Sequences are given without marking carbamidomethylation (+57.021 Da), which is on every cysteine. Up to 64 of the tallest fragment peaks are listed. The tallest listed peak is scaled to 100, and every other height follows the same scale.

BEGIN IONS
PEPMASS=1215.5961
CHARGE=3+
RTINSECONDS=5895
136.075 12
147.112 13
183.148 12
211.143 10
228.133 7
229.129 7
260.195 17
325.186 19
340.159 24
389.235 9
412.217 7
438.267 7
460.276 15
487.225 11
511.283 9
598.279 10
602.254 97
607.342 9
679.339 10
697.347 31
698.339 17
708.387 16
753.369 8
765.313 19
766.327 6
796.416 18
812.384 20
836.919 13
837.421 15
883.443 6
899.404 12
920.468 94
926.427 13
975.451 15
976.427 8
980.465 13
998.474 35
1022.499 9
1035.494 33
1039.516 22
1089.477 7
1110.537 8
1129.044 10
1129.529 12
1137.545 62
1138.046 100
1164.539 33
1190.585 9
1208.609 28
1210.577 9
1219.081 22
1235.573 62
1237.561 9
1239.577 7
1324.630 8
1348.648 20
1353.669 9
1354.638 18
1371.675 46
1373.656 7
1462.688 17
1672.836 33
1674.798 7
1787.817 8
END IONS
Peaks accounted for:
  136.075 imm Y
  147.112 y1
  183.148 int PL-28
  211.143 int PL
  228.133 int LN
  260.195 y2
  325.186 int PLN
  340.159 int PGGQ
  389.235 y3
  438.267 int PLNL
  460.276 y4
  487.225 int PGGQF
  511.283 b6
  602.254 int PGGQFD
  607.342 y5
  679.339 b8-18
  697.347 b8
  708.387 y6
  796.416 b9
  836.919 y15^2
  837.421 y15^2 iso1
  883.443 b10
  920.468 y8
  980.465 b11-18
  998.474 b11
  1035.494 y9
  1137.545 y21^2
  1138.046 y21^2 iso1
  1164.539 y10
  1208.609 b13
  1219.081 y22^2
  1235.573 y11
  1348.648 y12
  1353.669 b14-18
  1371.675 b14
  1462.688 y13
  1672.836 y15
Best hit: VSGGPLGEVSDPIYPGGQFDPLNLAEDPDTFAELK
Confidence: 99%
Modified residues: none
Elemental formula: C164H246N38O56
Intensity explained: 77%
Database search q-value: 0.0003
From protein: Chlorophyll a-b binding protein, chloroplastic (Mp_7g05530, A0AAF6BWF5)
Position in protein: 177-211
Observed mass: 3643.766 Da
Residues the ladder does not order: V1-L6, G7-E8, P12-I13, P15-D20, P21-L22, P28-D29

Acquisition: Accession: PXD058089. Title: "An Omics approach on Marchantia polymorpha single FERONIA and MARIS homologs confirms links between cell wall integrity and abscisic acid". Sample source (organism): Marchantia polymorpha. The sample: run type: fraction series; material: thallus with rhizoids; pooled conditions: Tak-1, Tak-2, Mpfer-1, Mpmri-1; extract: strong cation exchange fractionation; fraction: SCX fraction 5. The digesting enzyme was trypsin. Instrument: Q Exactive Plus, HCD.